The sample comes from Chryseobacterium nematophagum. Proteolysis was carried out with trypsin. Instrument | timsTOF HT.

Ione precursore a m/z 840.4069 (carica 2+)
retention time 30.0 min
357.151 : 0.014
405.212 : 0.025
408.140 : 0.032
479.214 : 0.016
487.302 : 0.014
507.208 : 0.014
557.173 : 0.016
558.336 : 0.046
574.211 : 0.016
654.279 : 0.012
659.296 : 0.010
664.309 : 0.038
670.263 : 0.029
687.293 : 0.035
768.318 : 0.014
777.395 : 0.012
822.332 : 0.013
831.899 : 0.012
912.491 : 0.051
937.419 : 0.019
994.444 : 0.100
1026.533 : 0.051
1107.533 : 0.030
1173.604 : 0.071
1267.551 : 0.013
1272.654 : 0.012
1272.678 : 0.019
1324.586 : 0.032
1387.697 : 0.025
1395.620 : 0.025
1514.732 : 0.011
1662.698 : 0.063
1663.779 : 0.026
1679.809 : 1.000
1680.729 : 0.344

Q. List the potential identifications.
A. YEN[Deamidated]VFNAPADAPSKR - 0.99

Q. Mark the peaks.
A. 1679.809 parent, 1173.604 y11, 912.491 y9, 1026.533 y10, 558.336 y5, 408.140 b3, 1387.697 y13, 1272.678 y12, 479.214 a4, 507.208 b4, 487.302 y4, 768.318 b6, 822.332 b7-NH3, 654.279 b5, 831.899 parent-NH3^2

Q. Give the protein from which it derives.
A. DUF4377 domain-containing protein (D1631_17285, A0A3M7TMP7), residues 155 to 169; the same sequence is also encoded elsewhere (other genes: 1).